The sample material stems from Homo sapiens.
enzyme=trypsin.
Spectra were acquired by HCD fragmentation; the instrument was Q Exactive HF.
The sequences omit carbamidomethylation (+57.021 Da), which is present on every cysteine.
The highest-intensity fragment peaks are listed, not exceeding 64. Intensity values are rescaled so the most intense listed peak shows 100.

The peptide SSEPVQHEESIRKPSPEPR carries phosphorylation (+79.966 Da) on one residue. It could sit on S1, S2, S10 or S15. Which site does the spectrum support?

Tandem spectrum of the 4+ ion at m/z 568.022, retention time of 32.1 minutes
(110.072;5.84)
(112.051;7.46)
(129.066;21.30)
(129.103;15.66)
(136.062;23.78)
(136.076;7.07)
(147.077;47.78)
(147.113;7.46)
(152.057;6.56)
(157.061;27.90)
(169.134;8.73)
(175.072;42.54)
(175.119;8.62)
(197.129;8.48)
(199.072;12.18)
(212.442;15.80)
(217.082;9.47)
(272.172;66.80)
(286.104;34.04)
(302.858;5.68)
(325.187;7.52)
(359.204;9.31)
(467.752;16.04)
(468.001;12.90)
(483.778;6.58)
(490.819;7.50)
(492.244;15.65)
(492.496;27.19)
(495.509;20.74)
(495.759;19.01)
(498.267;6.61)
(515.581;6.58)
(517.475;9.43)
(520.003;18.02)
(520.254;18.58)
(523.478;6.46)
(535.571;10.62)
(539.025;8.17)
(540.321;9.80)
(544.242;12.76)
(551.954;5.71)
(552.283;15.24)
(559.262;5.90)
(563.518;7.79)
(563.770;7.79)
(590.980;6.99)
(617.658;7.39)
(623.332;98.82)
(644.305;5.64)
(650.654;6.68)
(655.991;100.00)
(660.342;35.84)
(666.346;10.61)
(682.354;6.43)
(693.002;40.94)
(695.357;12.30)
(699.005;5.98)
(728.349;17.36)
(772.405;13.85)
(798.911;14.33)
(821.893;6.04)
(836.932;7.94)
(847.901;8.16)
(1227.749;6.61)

Site: S10. Peptide: SSEPVQHEES[+79.9663]IRKPSPEPR. A fit to y8^2 at 483.778, y9^2 at 540.321 and y6 at 682.354 is obtained with S10 and not with S15. The signal assigned to b2 at 175.072, y16^3 at 655.991 and y17^3 at 699.005 is compatible with S10 and not with S2. The assignment to S10 agrees with b2 at 175.072, y16^3 at 655.991 and y17^3 at 699.005, while the assignment to S1 does not.

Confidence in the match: 0.90
Marked peaks: 175.12 is y1, 272.17 is y2, 498.27 is y4, 682.35 is y6, 483.78 is y8^2, 540.32 is y9^2, 655.99 is y16^3, 492.24 is y16^4, 699.01 is y17^3, 175.07 is b2, 772.41 is y13-H3PO4^2, 157.06 is b2-H2O, 286.10 is b3-H2O, 147.08 is a2, 563.52 is parent-H2O^4, 563.77 is parent-NH3^4, 325.19 is internal PVQ, 110.07 is imm(H), 492.50 is y16^4 M+1